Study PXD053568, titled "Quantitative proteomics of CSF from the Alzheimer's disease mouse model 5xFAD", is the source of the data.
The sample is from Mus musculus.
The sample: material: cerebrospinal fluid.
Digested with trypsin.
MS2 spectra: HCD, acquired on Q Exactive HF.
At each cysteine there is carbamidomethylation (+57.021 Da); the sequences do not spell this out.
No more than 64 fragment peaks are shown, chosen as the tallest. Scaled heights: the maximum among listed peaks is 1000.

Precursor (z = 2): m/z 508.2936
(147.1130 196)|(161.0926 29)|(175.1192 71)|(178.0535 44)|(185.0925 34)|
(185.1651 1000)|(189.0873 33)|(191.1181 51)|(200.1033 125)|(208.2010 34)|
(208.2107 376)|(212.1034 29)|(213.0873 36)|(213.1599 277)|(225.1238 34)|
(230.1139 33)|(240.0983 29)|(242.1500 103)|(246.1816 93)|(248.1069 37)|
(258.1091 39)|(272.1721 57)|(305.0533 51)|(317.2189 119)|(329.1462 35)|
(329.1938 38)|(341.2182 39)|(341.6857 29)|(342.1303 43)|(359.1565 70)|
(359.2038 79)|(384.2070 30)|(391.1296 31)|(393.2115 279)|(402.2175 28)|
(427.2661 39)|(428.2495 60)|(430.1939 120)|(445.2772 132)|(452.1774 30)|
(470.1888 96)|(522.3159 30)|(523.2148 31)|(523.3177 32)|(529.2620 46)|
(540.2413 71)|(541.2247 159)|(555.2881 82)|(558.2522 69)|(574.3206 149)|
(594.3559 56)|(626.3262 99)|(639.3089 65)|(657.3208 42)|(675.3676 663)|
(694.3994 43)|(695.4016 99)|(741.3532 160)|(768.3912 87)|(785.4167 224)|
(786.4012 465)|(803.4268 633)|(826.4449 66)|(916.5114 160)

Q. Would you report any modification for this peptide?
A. No modifications to list.

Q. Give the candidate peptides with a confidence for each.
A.
1. VLQTEQAVK (99%)

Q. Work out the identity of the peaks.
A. [(185.1651, "a2"), (675.3676, "y6"), (803.4268, "y7"), (786.4012, "y7-NH3"), (393.2115, "y7-H2O^2"), (213.1599, "b2"), (785.4167, "y7-H2O"), (147.1130, "y1"), (916.5114, "y8"), (574.3206, "y5"), (445.2772, "y4"), (200.1033, "internal-QA"), (430.1939, "internal-TEQA"), (317.2189, "y3"), (242.1500, "internal-LQ"), (246.1816, "y2"), (359.1565, "internal-QTE"), (428.2495, "y4-NH3"), (427.2661, "y4-H2O"), (258.1091, "internal-EQ"), (341.2182, "b3"), (329.1462, "internal-EQA"), (230.1139, "internal-QT"), (212.1034, "internal-QT-H2O"), (240.0983, "internal-EQ-H2O"), (402.2175, "y7^2")]

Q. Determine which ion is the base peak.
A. The m/z 185.1651 peak is a2, meaning the first 2 residues (VL), charge 1+, minus CO.

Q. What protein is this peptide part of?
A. Mth938 domain-containing protein (Aamdc, Q8R0P4), residues 94 to 102.